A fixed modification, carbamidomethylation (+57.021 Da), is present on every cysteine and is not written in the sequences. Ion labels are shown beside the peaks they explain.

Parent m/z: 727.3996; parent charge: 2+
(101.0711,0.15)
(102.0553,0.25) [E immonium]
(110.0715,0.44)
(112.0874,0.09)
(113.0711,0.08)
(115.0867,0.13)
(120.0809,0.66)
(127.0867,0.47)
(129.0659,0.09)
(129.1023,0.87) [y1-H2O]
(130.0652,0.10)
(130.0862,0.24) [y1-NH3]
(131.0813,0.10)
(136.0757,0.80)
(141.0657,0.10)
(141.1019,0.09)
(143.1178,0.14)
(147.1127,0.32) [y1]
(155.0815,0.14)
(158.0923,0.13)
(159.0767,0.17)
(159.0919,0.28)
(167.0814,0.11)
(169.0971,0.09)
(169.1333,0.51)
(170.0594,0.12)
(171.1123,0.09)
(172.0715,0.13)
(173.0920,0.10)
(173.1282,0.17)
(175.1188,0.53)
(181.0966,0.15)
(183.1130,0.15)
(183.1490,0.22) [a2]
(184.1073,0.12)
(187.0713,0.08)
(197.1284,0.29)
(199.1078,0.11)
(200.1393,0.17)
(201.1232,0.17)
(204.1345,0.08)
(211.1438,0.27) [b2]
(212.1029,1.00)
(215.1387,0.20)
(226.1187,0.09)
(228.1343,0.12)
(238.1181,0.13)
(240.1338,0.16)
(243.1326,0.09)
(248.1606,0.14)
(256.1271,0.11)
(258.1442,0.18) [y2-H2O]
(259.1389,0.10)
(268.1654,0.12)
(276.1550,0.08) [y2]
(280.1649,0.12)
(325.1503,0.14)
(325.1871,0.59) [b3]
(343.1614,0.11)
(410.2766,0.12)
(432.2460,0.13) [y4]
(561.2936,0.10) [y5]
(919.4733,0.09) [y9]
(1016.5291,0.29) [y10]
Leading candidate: LPNLPGTSIEGVEK
Estimated confidence: confident, 99%
Error: +1.5 ppm
Explained intensity: 26%
Cleavages seen: 8 of 13
Observed mass: 1452.785 Da

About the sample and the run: Proteolytic enzyme: trypsin. These are HCD spectra.